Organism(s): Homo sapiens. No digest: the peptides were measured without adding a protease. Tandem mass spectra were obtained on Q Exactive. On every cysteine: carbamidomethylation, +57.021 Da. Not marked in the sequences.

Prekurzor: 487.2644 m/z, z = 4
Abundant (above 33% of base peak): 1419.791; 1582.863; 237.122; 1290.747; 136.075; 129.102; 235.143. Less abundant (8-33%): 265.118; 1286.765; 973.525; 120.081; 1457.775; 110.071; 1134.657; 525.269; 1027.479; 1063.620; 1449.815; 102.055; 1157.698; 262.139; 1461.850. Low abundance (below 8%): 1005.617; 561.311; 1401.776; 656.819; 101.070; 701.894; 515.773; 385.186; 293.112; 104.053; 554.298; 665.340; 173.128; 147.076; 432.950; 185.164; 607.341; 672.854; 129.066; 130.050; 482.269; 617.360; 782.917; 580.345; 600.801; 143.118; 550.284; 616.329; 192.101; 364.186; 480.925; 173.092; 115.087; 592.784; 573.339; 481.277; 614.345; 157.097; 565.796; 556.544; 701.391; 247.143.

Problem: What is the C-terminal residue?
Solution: Aspartate (D)

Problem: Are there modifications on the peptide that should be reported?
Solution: No modification to report.

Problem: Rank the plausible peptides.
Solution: TYVYEGVEAKRIFKKD, 0.99

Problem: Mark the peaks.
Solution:
  1419.791 y(12)
  1582.863 y(13)
  237.122 a(2)
  1290.747 y(11)
  136.075 imm(Y)
  129.102 internal GV-28
  265.118 b(2)
  973.525 precursor^2
  120.081 imm(F)
  1134.657 y(9)
  102.055 imm(E)
  262.139 y(2)
  1005.617 y(8)
  561.311 y(14)^3
  1401.776 y(12)-18
  293.112 internal YE
  617.360 y(10)^2
  782.917 y(13)-18^2
  364.186 b(3)
  157.097 internal GV
  701.391 y(12)-18^2